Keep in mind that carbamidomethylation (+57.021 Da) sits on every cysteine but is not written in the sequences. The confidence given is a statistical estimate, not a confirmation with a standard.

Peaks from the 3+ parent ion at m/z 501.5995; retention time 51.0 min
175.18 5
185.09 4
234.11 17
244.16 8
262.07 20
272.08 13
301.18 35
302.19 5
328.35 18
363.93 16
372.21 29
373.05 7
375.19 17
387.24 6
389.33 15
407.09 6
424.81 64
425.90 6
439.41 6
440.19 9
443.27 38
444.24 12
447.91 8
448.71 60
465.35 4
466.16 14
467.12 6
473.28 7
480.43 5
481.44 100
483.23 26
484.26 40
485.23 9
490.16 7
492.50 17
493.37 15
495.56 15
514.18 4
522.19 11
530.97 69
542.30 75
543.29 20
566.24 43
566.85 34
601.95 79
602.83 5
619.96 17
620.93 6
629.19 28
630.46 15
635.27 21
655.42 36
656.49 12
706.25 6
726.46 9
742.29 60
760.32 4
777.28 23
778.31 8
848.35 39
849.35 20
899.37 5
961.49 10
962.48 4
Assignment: YTDTPAGAALVAAGPK
How sure: 0.99
Molecular formula: C67H107N17O22; Monoisotopic mass: 1501.7777 Da; Precursor error: -0.7 ppm; Explained intensity: 62%; Bonds covered: 9 of 15; Organism: Escherichia coli; Observed mass: 1501.777 Da
Peak identities: y(2) (244.16), y(3) (301.18), y(7)++ (328.35), y(8)++ (363.93), y(4) (372.21), y(4) 13C (373.05), b(8)++ (389.33), b(9)++ (424.81), y(5) (443.27), y(5) 13C (444.24), b(10)++ (481.44), parent-H2O+++ (495.56), b(11)++ (530.97), y(6) (542.30), y(6) 13C (543.29), b(12)++ (566.24), b(13)++ (601.95), y(14)++ (619.96), b(14)++ (630.46), y(7) (655.42), y(7) 13C (656.49), b(7) (706.25), y(8) (726.46), b(8) (777.28), b(8) 13C (778.31), b(9) (848.35), b(9) 13C (849.35), b(10) (961.49), b(10) 13C (962.48)

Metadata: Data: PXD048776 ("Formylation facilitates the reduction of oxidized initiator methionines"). Organism: Escherichia coli. The study asks how formylation or acetylation of initiator methionines affects their oxidation and their enzymatic reduction by methionine sulfoxide reductases. These two runs appear to be in vitro assays of a formylated MobB N-terminal substrate reduced by MsrA or by MsrB. Sample details: method: C18 nanoLC, Orbitrap Fusion Lumos, positive mode, DDA CID. Proteins were subjected to digestion with trypsin. Fragmentation used: CID. Expect fragment mass errors of up to 0.5 m/z.